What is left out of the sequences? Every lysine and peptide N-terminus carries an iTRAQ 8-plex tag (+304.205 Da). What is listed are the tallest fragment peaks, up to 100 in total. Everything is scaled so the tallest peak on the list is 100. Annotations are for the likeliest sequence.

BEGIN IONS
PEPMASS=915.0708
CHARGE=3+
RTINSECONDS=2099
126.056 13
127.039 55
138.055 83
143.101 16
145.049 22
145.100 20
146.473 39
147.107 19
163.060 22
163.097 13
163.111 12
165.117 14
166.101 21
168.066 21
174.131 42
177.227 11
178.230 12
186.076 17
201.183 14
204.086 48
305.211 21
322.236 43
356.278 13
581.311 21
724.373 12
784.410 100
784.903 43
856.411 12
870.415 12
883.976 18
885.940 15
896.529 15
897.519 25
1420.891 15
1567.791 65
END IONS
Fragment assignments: nothing assigned
Best candidate: none found
Precursor neutral mass: 2742.191 Da

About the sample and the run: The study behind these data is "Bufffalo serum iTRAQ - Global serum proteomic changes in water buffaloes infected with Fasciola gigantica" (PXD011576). The sample comes from Bos taurus. Serum depleted of abundant proteins (ProteoMiner), trypsin digested, iTRAQ 8-plex labelled, pooled, high-pH reversed-phase fractionated; nanoLC C18 on Orbitrap Fusion Lumos, positive DDA. Experimental condition: material: serum; extract: abundant protein depletion (ProteoMiner), tryptic peptides. Protease used: trypsin. Ion dissociation was performed by HCD.